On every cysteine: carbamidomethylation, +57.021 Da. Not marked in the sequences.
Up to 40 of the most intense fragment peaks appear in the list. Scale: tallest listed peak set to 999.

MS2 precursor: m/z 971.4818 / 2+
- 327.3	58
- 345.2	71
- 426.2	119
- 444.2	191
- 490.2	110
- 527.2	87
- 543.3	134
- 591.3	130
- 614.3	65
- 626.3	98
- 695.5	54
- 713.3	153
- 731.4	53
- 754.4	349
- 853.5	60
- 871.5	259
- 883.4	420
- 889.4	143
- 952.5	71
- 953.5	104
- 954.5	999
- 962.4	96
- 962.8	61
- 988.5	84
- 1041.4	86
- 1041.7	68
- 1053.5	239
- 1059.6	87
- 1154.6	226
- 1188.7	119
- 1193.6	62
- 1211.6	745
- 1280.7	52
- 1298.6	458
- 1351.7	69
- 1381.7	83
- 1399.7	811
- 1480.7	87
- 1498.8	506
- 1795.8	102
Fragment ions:
ion	m/z
b4-H2O	327.3
b4	345.2
b5-H2O	426.2
b5	444.2
y4	490.2
y9(2+)	527.2
b6	543.3
y5	591.3
b7-H2O	626.3
b8-H2O	713.3
b8	731.4
y6	754.4
b10-H2O	871.5
y7	883.4
b10	889.4
y8	954.5
parent-H2O(2+)	962.4
b11	988.5
b12-H2O	1041.7
y9	1053.5
b12	1059.6
y10	1154.6
b13	1188.7
y11-H2O	1193.6
y11	1211.6
y12-H2O	1280.7
y12	1298.6
b14	1351.7
y13-H2O	1381.7
y13	1399.7
y14-H2O	1480.7
y14	1498.8
b18	1795.8
Leading candidate: VSSAVVTSGTVAEYTDEVK [high, 99%]
Formula: C83H136N20O33; Calculated mass: 1940.9579 Da; Precursor mass error: -4.5 ppm; Organism: Prymnesium parvum

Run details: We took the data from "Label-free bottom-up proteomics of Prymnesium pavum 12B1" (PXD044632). The sample under study is from Prymnesium parvum. Lyophilized cells lysed in urea/SDS buffer, sonicated, reduced (DTT), alkylated (IAA), trypsin digested; nanoLC C18 (150 mm) 183-min gradient, Orbitrap Fusion positive mode, data-dependent HCD with ion-trap MS2. For digestion, trypsin was used. Instrument: Orbitrap Fusion (fragmentation by CID). Fragment tolerance: 0.5 m/z.